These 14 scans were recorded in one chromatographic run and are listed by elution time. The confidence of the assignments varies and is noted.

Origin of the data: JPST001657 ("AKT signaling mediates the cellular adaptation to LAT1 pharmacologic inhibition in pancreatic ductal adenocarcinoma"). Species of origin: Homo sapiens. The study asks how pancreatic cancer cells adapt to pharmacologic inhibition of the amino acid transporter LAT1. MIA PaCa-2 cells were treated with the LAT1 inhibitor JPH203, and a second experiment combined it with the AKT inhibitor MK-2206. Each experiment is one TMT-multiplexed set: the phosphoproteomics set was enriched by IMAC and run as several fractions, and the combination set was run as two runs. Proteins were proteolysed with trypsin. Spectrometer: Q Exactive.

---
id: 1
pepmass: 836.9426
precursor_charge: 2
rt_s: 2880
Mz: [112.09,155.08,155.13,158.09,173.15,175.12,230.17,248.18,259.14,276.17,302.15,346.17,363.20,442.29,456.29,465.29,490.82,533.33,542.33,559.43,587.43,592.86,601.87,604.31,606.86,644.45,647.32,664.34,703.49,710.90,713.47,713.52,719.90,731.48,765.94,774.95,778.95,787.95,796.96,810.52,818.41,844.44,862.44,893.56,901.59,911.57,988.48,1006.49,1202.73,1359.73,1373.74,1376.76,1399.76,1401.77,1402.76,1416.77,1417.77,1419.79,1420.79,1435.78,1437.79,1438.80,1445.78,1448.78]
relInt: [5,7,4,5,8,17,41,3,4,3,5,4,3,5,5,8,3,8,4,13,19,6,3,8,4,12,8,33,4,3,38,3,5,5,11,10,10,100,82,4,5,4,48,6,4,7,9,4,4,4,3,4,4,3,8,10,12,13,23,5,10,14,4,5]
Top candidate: [+229.1629]-K[+229.1629]GS[+79.9663]PTPGFSTR
Conf.: highly likely
Could also be: [+229.1629]-K[+229.1629]GSPT[+79.9663]PGFSTR (less likely)
Too few site-determining ions to place the modification firmly.
PTMs: a TMT 6/10/11-plex tag on the N-terminus, a TMT 6/10/11-plex tag on K1 and phosphorylation on S3 | Calculated monoisotopic mass: 1671.8751 Da | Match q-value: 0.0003 | Protein's organism: Homo sapiens
Assignments for the leading candidate: y1 (175.12); y2 (276.17); y3 (363.20); y6 (664.34); y8 (862.44); b1 (587.43); b2 (644.45); y1-NH3 (158.09); y2-NH3 (259.14); y3-NH3 (346.17); y6-NH3 (647.32); y8-H2O (844.44); y10-H3PO4 (988.48); b3-H3PO4 (713.47); b4-H3PO4 (810.52); b5-H3PO4 (911.57); b5-H3PO4²⁺ (456.29); b7-H3PO4²⁺ (533.33); b8-H3PO4²⁺ (606.86); a1 (559.43); parent-H3PO4²⁺ (787.95); internal-PG (155.08); internal-PGF (302.15); immonium R-NH3 (112.09); whole tag (230.17)

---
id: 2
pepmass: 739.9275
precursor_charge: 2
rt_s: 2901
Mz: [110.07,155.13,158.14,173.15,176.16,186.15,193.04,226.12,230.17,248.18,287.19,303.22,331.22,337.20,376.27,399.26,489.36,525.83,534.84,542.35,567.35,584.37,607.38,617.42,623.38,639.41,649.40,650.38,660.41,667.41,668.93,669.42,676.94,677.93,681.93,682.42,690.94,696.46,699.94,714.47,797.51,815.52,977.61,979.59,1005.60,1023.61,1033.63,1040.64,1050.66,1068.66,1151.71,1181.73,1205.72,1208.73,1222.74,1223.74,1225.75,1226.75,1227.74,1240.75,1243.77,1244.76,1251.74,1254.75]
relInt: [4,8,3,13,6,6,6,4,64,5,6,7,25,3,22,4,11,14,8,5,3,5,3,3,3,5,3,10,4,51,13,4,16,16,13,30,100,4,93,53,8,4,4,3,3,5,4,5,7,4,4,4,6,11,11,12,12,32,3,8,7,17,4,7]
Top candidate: [+229.1629]-TPRT[+79.9663]PQLK[+229.1629]
Conf.: almost certain
PTMs: a TMT 6/10/11-plex tag on the N-terminus, phosphorylation on T4 and a TMT 6/10/11-plex tag on K8 | Calculated monoisotopic mass: 1477.8424 Da | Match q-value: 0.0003 | Protein's organism: Homo sapiens
Assignments: y1 (376.27); y2 (489.36); y3 (617.42); y4 (714.47); b1 (331.22); b3 (584.37); y4-H2O (696.46); y5-H3PO4 (797.51); y5-H3PO4²⁺ (399.26); y7-H3PO4 (1050.66); y7-H3PO4²⁺ (525.83); b3-NH3 (567.35); b4-H3PO4 (667.41); b7-H3PO4 (1005.60); a1 (303.22); parent-H3PO4²⁺ (690.94); whole tag (230.17)

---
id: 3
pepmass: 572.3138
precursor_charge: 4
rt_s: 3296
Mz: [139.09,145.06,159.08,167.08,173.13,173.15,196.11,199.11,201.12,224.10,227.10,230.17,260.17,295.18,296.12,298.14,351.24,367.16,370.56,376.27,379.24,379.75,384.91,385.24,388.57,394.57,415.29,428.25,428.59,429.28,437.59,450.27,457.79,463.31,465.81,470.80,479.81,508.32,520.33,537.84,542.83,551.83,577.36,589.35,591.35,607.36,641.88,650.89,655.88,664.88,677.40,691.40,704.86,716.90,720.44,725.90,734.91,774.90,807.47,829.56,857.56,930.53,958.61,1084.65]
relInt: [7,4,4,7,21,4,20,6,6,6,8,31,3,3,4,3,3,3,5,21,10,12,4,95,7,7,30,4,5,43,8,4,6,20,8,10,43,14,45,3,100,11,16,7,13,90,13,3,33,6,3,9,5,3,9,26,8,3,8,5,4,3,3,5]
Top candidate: [+229.1629]-GK[+229.1629]GGVTGS[+79.9663]PEASISGSK[+229.1629]
Conf.: almost certain
PTMs: a TMT 6/10/11-plex tag on the N-terminus, a TMT 6/10/11-plex tag on K2, phosphorylation on S8 and a TMT 6/10/11-plex tag on K17 | Calculated monoisotopic mass: 2285.2237 Da | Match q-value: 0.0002 | Protein's organism: Homo sapiens
Assignments: y1 (376.27); y2 (463.31); y3 (520.33); y4 (607.36); y5 (720.44); y6 (807.47); b3²⁺ (351.24); b4²⁺ (379.75); b5 (857.56); b5²⁺ (429.28); b6 (958.61); b6²⁺ (479.81); b7²⁺ (508.32); b10²⁺ (704.86); y4-H2O (589.35); y4-H2O²⁺ (295.18); b6-H2O²⁺ (470.80); b8-H3PO4 (1084.65); b8-H3PO4²⁺ (542.83); b9-H3PO4²⁺ (591.35); b10-H3PO4²⁺ (655.88); b11-H3PO4²⁺ (691.40); b12-H3PO4²⁺ (734.91); b12-H2O²⁺ (774.90); a5 (829.56); internal-SG (145.06); internal-TG (159.08); internal-VT-CO (173.13); internal-PE-CO (199.11); internal-VT (201.12); internal-PE (227.10); internal-PEA (298.14); internal-K[+229.1629]G (415.29); whole tag (230.17)

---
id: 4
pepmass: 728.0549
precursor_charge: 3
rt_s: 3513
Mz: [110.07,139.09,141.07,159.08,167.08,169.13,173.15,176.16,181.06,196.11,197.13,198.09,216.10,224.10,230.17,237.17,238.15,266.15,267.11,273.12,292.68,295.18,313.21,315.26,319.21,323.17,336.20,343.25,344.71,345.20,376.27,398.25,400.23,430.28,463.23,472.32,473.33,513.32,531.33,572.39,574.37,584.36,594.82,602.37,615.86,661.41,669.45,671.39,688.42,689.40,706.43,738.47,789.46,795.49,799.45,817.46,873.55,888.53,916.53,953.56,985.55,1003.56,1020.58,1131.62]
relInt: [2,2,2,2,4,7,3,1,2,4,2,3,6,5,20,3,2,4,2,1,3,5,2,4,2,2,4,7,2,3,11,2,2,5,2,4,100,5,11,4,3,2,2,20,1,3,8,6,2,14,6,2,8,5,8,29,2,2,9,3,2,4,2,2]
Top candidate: [+229.1629]-ISTASQVSQGTGS[+79.9663]PVPK[+229.1629]
Conf.: almost certain
PTMs: a TMT 6/10/11-plex tag on the N-terminus, phosphorylation on S13 and a TMT 6/10/11-plex tag on K17 | Calculated monoisotopic mass: 2181.1448 Da | Protein's organism: Homo sapiens
Assignments: y1 (376.27); y2 (473.33); y2²⁺ (237.17); y3 (572.39); y4 (669.45); b1 (343.25); b2 (430.28); b3 (531.33); b4 (602.37); b5 (689.40); b6 (817.46); b7 (916.53); b8 (1003.56); b9 (1131.62); y5-H3PO4 (738.47); y6-H3PO4 (795.49); y6-H3PO4²⁺ (398.25); y8-H3PO4 (953.56); b3-H2O (513.32); b4-H2O (584.36); b5-H2O (671.39); b6-H2O (799.45); b8-H2O (985.55); a1 (315.26); a4 (574.37); a5 (661.41); a6 (789.46); a7 (888.53); internal-AS-H2O (141.07); internal-AS (159.08); internal-PV-CO (169.13); internal-PV (197.13); internal-SQ-H2O (198.09); internal-SQ (216.10); internal-SQG (273.12); whole tag (230.17)

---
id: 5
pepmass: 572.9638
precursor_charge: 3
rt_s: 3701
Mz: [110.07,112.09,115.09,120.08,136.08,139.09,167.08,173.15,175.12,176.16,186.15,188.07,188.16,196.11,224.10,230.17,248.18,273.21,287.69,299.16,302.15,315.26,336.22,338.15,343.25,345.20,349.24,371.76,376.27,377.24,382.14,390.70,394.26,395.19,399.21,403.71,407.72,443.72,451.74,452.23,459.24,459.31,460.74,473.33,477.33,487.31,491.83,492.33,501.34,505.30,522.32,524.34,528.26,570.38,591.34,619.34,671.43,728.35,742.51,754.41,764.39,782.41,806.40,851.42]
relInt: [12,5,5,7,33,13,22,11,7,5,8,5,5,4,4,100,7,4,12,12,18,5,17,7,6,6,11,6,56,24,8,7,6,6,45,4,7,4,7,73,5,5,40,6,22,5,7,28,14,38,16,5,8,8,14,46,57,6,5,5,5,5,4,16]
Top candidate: [+229.1629]-FQNYS[+79.9663]PPPTK[+229.1629]
Conf.: almost certain
PTMs: a TMT 6/10/11-plex tag on the N-terminus, phosphorylation on S5 and a TMT 6/10/11-plex tag on K10 | Calculated monoisotopic mass: 1715.8690 Da | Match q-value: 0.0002 | Protein's organism: Homo sapiens
Assignments: y1 (376.27); y2 (477.33); y3²⁺ (287.69); y4 (671.43); y4²⁺ (336.22); b1 (377.24); b2 (505.30); b3 (619.34); b4 (782.41); y2-H2O (459.31); y6-H2O²⁺ (459.24); b4-H2O (764.39); b5-H3PO4 (851.42); a1 (349.24); a3 (591.34); a4 (754.41); immonium F (120.08); immonium Y (136.08); whole tag (230.17)

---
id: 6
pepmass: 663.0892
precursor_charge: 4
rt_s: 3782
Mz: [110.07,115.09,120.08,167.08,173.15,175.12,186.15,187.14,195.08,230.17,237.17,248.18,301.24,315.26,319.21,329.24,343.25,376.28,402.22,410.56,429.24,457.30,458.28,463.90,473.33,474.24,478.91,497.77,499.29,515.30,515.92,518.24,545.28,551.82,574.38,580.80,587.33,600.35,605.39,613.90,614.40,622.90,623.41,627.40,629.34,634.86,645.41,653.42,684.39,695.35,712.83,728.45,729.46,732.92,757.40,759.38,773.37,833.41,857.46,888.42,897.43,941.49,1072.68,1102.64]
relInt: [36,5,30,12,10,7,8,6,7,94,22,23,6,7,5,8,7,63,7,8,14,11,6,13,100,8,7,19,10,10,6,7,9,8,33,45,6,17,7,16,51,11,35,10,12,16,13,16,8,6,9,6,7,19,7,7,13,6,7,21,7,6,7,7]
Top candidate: [+229.1629]-VEEGGRHPS[+79.9663]PC[+57.0215]QFTIATPK[+229.1629]
Conf.: almost certain
PTMs: a TMT 6/10/11-plex tag on the N-terminus, phosphorylation on S9, carbamidomethylation on C11 and a TMT 6/10/11-plex tag on K19 | Calculated monoisotopic mass: 2648.3188 Da | Protein's organism: Homo sapiens
Assignments: y1 (376.28); y2 (473.33); y2²⁺ (237.17); y3 (574.38); y4 (645.41); b1 (329.24); b2 (458.28); b3 (587.33); b6 (857.46); b6²⁺ (429.24); b7²⁺ (497.77); y4-H2O (627.40); y13-NH3²⁺ (888.42); b9-H3PO4²⁺ (580.80); b12-H3PO4²⁺ (773.37); b14-H3PO4²⁺ (897.43); a1 (301.24); immonium H (110.07); immonium F (120.08); whole tag (230.17)

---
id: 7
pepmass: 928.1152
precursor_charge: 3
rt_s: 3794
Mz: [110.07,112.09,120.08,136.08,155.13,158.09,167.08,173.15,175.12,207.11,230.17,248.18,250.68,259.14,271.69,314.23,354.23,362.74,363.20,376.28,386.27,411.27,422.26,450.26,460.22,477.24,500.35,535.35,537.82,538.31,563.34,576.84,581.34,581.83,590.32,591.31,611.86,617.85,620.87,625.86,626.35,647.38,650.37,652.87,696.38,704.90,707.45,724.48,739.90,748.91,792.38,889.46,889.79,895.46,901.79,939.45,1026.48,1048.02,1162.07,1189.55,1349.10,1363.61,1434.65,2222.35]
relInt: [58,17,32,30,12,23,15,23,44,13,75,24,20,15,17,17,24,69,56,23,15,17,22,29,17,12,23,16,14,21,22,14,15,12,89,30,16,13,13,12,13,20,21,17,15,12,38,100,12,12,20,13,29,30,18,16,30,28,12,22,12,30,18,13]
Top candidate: [+229.1629]-RRLS[+79.9663]PPSSSAASSYSFSDLNSTR
Conf.: almost certain
PTMs: a TMT 6/10/11-plex tag on the N-terminus and phosphorylation on S4 | Calculated monoisotopic mass: 2781.3286 Da | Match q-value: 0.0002 | Protein's organism: Homo sapiens
Assignments: y1 (175.12); y3 (363.20); y4 (477.24); y5 (590.32); y7 (792.38); y8 (939.45); y9 (1026.48); y10 (1189.55); y12 (1363.61); y13 (1434.65); b1 (386.27); b2²⁺ (271.69); y1-NH3 (158.09); y2-NH3 (259.14); y4-NH3 (460.22); b4-H3PO4 (724.48); b4-H3PO4²⁺ (362.74); b5-H3PO4²⁺ (411.27); b10-H3PO4²⁺ (625.86); b12-H3PO4²⁺ (704.90); b18-H3PO4²⁺ (1048.02); parent-H3PO4³⁺ (895.46); immonium R-NH3 (112.09); immonium F (120.08); immonium Y (136.08); whole tag (230.17); b10-H3PO4²⁺ iso1 (626.35)

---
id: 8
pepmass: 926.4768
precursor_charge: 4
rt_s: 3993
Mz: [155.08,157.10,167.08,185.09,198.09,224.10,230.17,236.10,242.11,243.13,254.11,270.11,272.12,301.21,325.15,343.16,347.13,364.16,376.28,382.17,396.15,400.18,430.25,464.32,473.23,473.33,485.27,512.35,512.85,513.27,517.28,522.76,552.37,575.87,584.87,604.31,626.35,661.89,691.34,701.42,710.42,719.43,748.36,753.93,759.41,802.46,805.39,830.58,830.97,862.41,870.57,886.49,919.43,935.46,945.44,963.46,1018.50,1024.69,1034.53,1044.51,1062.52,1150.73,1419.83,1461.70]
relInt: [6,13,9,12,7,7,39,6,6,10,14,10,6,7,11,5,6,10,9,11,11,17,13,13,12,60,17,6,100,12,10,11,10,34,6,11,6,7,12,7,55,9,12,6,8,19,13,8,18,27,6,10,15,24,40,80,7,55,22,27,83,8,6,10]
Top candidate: [+229.1629]-AESSSGGGTVPSSAGILEQGPSPGDGS[+79.9663]PPK[+229.1629]PK[+229.1629]
Conf.: almost certain
PTMs: a TMT 6/10/11-plex tag on the N-terminus, phosphorylation on S27, a TMT 6/10/11-plex tag on K30 and a TMT 6/10/11-plex tag on K32 | Calculated monoisotopic mass: 3701.8758 Da | Protein's organism: Homo sapiens
Assignments: y1 (376.28); y2 (473.33); y3 (830.58); y4²⁺ (464.32); y5 (1024.69); y5²⁺ (512.85); y10²⁺ (759.41); b1 (301.21); b2 (430.25); b3 (517.28); b4 (604.31); b5 (691.34); b6 (748.36); b7 (805.39); b8 (862.41); b9 (963.46); b10 (1062.52); b15 (1461.70); y7-H3PO4 (1150.73); y7-H3PO4²⁺ (575.87); y9-H3PO4²⁺ (661.89); y10-H3PO4 (1419.83); y10-H3PO4²⁺ (710.42); y11-H3PO4²⁺ (753.93); y12-H3PO4²⁺ (802.46); y13-H3PO4²⁺ (830.97); b9-H2O (945.44); b10-H2O (1044.51); a9 (935.46); a10 (1034.53); internal-GP (155.08); internal-PS-CO (157.10); internal-PS-H2O (167.08); internal-PS (185.09); internal-GPS-H2O (224.10); internal-GPS (242.11); internal-LE (243.13); internal-PSS-H2O (254.11); internal-PGD (270.11); internal-PSS (272.12); internal-PSSA (343.16); internal-PSSAG (400.18); internal-PSSAGI (513.27); internal-PPK[+229.1629] (552.37); whole tag (230.17)

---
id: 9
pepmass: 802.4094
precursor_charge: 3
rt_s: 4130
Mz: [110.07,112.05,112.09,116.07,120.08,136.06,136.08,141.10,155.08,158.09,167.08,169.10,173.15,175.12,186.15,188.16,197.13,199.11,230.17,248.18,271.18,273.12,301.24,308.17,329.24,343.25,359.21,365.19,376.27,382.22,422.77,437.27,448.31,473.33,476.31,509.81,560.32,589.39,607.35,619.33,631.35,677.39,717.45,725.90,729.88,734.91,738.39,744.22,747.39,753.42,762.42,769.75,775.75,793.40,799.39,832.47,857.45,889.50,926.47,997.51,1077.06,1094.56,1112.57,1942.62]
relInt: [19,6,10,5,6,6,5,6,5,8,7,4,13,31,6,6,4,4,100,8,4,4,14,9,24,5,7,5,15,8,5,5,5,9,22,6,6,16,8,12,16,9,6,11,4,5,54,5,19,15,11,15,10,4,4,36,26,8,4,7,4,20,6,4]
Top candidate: [+229.1629]-VFLQDGPARPAS[+79.9663]PEAGNTLR
Conf.: almost certain
PTMs: a TMT 6/10/11-plex tag on the N-terminus and phosphorylation on S12 | Calculated monoisotopic mass: 2404.2103 Da | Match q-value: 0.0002 | Protein's organism: Homo sapiens
Assignments: y1 (175.12); y5 (560.32); y6 (631.35); y8 (857.45); b1 (329.24); b2 (476.31); b3 (589.39); b4 (717.45); b5 (832.47); b6 (889.50); b9²⁺ (607.35); y1-NH3 (158.09); y2-NH3 (271.18); y9-H3PO4 (926.47); y10-H3PO4 (997.51); y11-H3PO4 (1094.56); y15-H3PO4²⁺ (738.39); b12-H3PO4²⁺ (725.90); a1 (301.24); a2 (448.31); parent-H3PO4³⁺ (769.75); internal-PA-CO (141.10); internal-GP (155.08); internal-PA (169.10); internal-GNT (273.12); internal-GPAR (382.22); immonium R-NH3 (112.09); immonium F (120.08); whole tag (230.17)

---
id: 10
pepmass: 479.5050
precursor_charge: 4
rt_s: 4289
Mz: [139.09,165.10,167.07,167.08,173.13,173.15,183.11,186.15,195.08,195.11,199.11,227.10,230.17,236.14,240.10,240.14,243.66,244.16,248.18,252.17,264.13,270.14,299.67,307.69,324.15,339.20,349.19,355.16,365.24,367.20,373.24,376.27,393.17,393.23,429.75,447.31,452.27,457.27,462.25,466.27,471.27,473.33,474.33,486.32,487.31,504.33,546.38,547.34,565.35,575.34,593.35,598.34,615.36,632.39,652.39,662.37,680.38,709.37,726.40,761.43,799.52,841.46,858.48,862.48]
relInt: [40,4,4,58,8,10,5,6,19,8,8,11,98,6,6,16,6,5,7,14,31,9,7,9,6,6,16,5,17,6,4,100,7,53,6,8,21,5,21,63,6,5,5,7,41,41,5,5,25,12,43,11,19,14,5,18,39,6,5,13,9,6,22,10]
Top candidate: [+229.1629]-YSISLS[+79.9663]PPEQQK[+229.1629]
Conf.: almost certain
PTMs: a TMT 6/10/11-plex tag on the N-terminus, phosphorylation on S6 and a TMT 6/10/11-plex tag on K12 | Calculated monoisotopic mass: 1913.9905 Da | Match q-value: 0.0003 | Protein's organism: Homo sapiens
Assignments: y1 (376.27); y2 (504.33); y3 (632.39); y4 (761.43); y5 (858.48); y5²⁺ (429.75); b1 (393.23); b3 (593.35); b4 (680.38); y2-H2O (486.32); y2-NH3 (487.31); y2-NH3²⁺ (244.16); y3-NH3 (615.36); y5-NH3 (841.46); y10-H2O²⁺ (709.37); b2-H2O (462.25); b3-H2O (575.34); b4-H2O (662.37); b6-H3PO4 (862.48); a1 (365.24); a2 (452.27); a3 (565.35); a4 (652.39); internal-PP (195.11); internal-PE-CO (199.11); internal-PE (227.10); internal-PPE (324.15); internal-PEQ (355.16); whole tag (230.17)

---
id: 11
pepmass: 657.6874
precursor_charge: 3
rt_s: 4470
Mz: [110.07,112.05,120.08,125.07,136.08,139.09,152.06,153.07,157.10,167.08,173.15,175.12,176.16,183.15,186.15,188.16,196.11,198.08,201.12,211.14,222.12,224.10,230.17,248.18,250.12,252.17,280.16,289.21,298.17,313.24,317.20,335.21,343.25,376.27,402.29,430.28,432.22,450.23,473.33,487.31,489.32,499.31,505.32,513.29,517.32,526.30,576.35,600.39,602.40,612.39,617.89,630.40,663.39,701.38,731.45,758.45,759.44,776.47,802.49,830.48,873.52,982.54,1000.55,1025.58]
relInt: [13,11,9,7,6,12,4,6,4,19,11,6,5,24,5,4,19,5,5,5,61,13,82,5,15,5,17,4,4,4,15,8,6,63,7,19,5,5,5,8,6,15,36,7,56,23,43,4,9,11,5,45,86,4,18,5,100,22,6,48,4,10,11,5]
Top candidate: [+229.1629]-SLSLEATS[+79.9663]PLSAEK[+229.1629]
Conf.: highly likely
Could also be: [+229.1629]-SLSLEAT[+79.9663]SPLSAEK[+229.1629] (less likely)
Too few site-determining ions to place the modification firmly.
PTMs: a TMT 6/10/11-plex tag on the N-terminus, phosphorylation on S8 and a TMT 6/10/11-plex tag on K14 | Calculated monoisotopic mass: 1970.0379 Da | Protein's organism: Homo sapiens
Assignments for the leading candidate: y1 (376.27); y2 (505.32); y3 (576.35); y4 (663.39); y5 (776.47); y6 (873.52); b1 (317.20); b2 (430.28); b3 (517.32); b4 (630.40); b5 (759.44); b6 (830.48); y2-H2O (487.31); y3-NH3²⁺ (280.16); y5-H2O (758.45); b3-H2O (499.31); b4-H2O (612.39); b8-H3PO4 (1000.55); a1 (289.21); a2 (402.29); a3 (489.32); a4 (602.40); a5 (731.45); a6 (802.49); internal-PL-CO (183.15); internal-LS (201.12); internal-PL (211.14); internal-PLS (298.17); whole tag (230.17)

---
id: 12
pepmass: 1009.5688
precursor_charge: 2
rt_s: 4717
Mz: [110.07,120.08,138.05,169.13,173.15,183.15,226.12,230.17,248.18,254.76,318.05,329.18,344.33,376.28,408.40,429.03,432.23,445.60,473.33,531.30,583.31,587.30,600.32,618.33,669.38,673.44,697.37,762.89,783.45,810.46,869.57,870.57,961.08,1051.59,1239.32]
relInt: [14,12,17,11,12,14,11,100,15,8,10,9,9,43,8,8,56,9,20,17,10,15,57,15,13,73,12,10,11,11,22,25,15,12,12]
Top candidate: [+229.1629]-SDVS[+79.9663]PIIQPVPSIK[+229.1629]
Conf.: almost certain
PTMs: a TMT 6/10/11-plex tag on the N-terminus, phosphorylation on S4 and a TMT 6/10/11-plex tag on K14 | Calculated monoisotopic mass: 2017.1266 Da | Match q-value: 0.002 | Protein's organism: Homo sapiens
Assignments: y1 (376.28); y4 (673.44); y6 (869.57); b2 (432.23); b3 (531.30); b4-H3PO4 (600.32); b5-H3PO4 (697.37); b6-H3PO4 (810.46); b8-H3PO4 (1051.59); internal-QP (226.12); whole tag (230.17); y6 iso1 (870.57)

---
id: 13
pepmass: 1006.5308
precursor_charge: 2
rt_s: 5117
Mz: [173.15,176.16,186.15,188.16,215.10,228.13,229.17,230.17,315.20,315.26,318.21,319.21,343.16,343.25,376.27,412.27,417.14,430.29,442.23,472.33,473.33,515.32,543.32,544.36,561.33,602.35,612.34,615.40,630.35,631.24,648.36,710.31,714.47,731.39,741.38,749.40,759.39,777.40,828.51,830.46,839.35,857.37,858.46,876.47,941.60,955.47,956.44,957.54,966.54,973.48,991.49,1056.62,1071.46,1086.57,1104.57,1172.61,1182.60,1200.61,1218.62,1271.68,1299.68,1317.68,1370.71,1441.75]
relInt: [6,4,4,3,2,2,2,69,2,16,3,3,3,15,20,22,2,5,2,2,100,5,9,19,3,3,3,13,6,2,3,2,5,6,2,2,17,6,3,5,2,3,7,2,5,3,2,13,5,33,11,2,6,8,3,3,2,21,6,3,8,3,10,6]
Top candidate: [+229.1629]-ISMS[+79.9663]EVDLNVAAPK[+229.1629]
Conf.: more likely than not
Could also be: [+229.1629]-IS[+79.9663]MSEVDLNVAAPK[+229.1629] (less likely)
Too few site-determining ions to place the modification firmly.
Protein's organism: Homo sapiens
Assignments for the leading candidate: y1 (376.27); y2 (473.33); y3 (544.36); y4 (615.40); y5 (714.47); y6 (828.51); y7 (941.60); y8 (1056.62); b1 (343.25); b2 (430.29); b3 (561.33); b5 (857.37); b6 (956.44); b7 (1071.46); b2-H2O (412.27); b3-H2O (543.32); b4-H3PO4 (630.35); b4-H2O (710.31); b5-H3PO4 (759.39); b5-H2O (839.35); b6-H3PO4 (858.46); b7-H3PO4 (973.48); b8-H3PO4 (1086.57); b9-H3PO4 (1200.61); b10-H3PO4 (1299.68); b11-H3PO4 (1370.71); b12-H3PO4 (1441.75); a1 (315.26); parent-H3PO4²⁺ (957.54); internal-VD (215.10); internal-LN (228.13); internal-DLN (343.16); internal-VDLN (442.23); whole tag (230.17)

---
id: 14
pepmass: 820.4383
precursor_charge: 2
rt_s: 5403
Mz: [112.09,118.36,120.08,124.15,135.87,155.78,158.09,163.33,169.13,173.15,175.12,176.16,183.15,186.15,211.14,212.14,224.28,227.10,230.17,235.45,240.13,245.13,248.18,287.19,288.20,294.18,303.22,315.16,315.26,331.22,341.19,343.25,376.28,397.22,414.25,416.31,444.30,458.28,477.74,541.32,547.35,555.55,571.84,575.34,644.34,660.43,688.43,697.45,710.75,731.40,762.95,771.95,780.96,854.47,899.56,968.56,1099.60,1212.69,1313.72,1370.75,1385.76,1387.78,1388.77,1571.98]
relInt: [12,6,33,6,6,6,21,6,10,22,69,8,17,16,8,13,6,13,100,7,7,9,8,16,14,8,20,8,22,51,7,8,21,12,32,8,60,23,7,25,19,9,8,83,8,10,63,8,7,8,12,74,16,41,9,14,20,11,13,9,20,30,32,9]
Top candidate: [+229.1629]-TLMLPLTEGS[+79.9663]LR
Conf.: highly likely
Could also be: [+229.1629]-TLMLPLT[+79.9663]EGSLR (less likely)
Too few site-determining ions to place the modification firmly.
PTMs: a TMT 6/10/11-plex tag on the N-terminus and phosphorylation on S10 | Calculated monoisotopic mass: 1638.8619 Da | Protein's organism: Homo sapiens
Assignments for the leading candidate: y1 (175.12); y2 (288.20); b1 (331.22); b2 (444.30); b3 (575.34); b4 (688.43); y1-NH3 (158.09); y4-H3PO4 (414.25); y6-H3PO4 (644.34); y8-H3PO4 (854.47); a1 (303.22); a2 (416.31); a3 (547.35); a4 (660.43); immonium R-NH3 (112.09); whole tag (230.17)